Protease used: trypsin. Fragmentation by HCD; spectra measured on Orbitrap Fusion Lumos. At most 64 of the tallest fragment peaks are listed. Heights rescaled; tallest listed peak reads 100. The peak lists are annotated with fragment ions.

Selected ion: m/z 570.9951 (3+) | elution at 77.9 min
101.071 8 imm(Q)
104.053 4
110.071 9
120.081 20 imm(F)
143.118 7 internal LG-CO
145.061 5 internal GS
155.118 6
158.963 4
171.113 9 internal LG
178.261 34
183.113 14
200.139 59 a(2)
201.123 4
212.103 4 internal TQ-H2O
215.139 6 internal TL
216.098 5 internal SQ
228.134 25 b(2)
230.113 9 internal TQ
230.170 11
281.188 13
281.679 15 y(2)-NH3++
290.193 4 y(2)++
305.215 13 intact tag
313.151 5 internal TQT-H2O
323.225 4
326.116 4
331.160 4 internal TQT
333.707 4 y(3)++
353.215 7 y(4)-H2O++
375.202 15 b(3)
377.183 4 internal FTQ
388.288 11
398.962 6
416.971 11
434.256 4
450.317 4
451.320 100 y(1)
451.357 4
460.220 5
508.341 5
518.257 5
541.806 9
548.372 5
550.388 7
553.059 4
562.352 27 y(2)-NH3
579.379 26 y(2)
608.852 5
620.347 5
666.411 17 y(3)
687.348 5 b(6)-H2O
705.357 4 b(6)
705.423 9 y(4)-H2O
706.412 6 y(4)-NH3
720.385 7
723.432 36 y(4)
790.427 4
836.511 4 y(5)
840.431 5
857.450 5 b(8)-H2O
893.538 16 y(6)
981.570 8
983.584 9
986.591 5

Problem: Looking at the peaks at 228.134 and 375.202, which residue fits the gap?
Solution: They sit 147.068 apart, and that matches phenylalanine (F) (residue mass 147.068).

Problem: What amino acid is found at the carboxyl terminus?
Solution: Lysine (K).

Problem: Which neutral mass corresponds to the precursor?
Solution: 1709.963 Da. Working: subtract the proton mass 1.00728 from the m/z, then multiply by 3.

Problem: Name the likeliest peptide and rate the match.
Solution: NLFTQTLGLGSQK[+304.2071]
P(correct): 99%

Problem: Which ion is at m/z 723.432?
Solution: The signal at m/z 723.432 is annotated y(4): the last 4 residues (GSQK), charge 1+.